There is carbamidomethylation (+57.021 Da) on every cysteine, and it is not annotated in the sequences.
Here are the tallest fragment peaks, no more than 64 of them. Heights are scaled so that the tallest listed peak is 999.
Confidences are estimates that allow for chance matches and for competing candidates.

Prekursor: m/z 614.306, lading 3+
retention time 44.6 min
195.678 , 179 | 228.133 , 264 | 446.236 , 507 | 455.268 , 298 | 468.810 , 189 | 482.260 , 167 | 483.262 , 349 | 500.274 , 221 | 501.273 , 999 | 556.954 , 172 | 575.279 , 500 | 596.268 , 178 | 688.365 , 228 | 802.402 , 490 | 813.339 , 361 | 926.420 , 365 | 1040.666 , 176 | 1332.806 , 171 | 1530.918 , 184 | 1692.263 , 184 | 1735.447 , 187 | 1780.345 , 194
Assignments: y4 at 446.236, y5 at 575.279, y7 at 802.402, b9 at 926.420, b8 at 813.339, y6 at 688.365, y15^3 at 556.954
Top hit: GDNKPADDLLNLEGVDR, good
Modifications: none; Elemental formula: C76H125N23O30; Share of listed intensity explained: 40%; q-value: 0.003; Cleavage: one end was not made by the enzyme

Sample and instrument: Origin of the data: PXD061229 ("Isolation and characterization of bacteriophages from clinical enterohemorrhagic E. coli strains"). Eight temperate bacteriophages isolated from clinical enterohemorrhagic E. coli isolates were characterized by genome sequencing, electron microscopy and receptor identification. Proteomics of CsCl-purified phage particles confirmed which predicted phage proteins are present in the virions. Each run is one purified phage. The digesting enzyme was trypsin. These are HCD spectra acquired on Orbitrap Fusion Lumos.